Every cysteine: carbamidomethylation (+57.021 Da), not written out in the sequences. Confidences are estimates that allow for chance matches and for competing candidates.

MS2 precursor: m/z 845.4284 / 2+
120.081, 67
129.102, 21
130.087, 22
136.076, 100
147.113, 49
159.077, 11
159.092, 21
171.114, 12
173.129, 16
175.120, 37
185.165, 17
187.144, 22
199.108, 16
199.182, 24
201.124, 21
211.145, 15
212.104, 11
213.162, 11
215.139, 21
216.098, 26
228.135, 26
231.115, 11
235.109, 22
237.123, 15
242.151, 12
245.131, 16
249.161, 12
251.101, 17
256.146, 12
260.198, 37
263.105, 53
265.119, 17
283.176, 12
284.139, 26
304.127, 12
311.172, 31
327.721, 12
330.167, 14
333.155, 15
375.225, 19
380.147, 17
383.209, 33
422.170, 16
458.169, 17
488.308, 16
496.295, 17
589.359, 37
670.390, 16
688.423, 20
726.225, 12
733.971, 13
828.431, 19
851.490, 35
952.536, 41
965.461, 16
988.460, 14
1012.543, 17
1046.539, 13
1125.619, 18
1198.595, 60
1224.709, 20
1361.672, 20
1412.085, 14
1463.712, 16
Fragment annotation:
147.113	y1
260.198	y2
375.225	y3
488.308	y4
589.359	y5
688.423	y6
851.490	y7
952.536	y8
1198.595	y10
1361.672	y11
171.114	b2
228.135	b3
129.102	y1-H2O
130.087	y1-NH3
311.172	b4-H2O
216.098	internal-GGT
330.167	internal-TLD
380.147	internal-TYD
136.076	immonium Y
Possible identities:
#1 IGGTYDMTYVTLDIK [0.99]
Modified residues: none | Elemental formula: C76H120N16O25S | Monoisotopic mass: 1688.8331 Da | Precursor mass error: +5.4 ppm | Explained intensity: 42% | Bond coverage: 12 of 14 | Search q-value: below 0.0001 | Precursor neutral mass: 1688.842 Da | Order taken from the database: I1-G2, D6-M7

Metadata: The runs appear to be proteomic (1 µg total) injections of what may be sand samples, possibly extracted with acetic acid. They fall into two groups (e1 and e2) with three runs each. Protease used: trypsin. Frag. method: HCD.